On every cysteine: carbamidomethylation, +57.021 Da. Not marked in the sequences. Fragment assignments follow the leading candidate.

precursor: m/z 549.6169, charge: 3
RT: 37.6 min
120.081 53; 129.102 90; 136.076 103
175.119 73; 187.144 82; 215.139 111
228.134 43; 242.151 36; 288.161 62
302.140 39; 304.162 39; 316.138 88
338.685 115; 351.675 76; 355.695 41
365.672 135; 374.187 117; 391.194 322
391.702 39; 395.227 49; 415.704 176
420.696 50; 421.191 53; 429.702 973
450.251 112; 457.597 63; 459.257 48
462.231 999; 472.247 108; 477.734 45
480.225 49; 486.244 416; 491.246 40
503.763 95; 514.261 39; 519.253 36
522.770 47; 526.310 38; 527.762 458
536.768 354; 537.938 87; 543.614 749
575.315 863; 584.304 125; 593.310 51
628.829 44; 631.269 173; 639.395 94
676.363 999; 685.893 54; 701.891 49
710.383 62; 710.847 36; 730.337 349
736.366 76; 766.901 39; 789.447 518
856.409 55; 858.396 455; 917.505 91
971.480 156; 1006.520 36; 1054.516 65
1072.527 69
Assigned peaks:
* 676.363 = y6
* 462.231 = y4
* 429.702 = b7 2+
* 575.315 = y5
* 543.614 = p-H2O 3+
* 789.447 = y7
* 527.762 = b9-H2O 2+
* 858.396 = b7
* 486.244 = b8 2+
* 536.768 = b9 2+
* 730.337 = b6
* 391.194 = y3
* 631.269 = b5
* 971.480 = b8
* 365.672 = b6 2+
* 584.304 = b10-H2O 2+
* 338.685 = y6 2+
* 450.251 = y8-H2O 2+
* 215.139 = internal LT
* 917.505 = y8
* 316.138 = b5 2+
* 187.144 = internal LT-CO
* 175.119 = y1
* 1072.527 = b9
* 1054.516 = b9-H2O
* 288.161 = y5 2+
* 421.191 = b7-NH3 2+
* 593.310 = b10 2+
* 420.696 = b7-H2O 2+
* 395.227 = y7 2+
* 459.257 = y8 2+
* 477.734 = b8-NH3 2+
* 628.829 = b11 2+
* 228.134 = internal VQ
* 304.162 = y2
* 242.151 = internal QL
Rank 1: PDRMMVQLTLASER, confident, 99%
Mods: none
Theoretical neutral mass: 1645.8280 Da
Precursor error: +0.5 ppm
Measured neutral mass: 1645.829 Da
Order not shown by the fragments: P1-M5

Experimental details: Experimental condition: run type: standard. Dissociation method: HCD. The peptides are synthetic standards.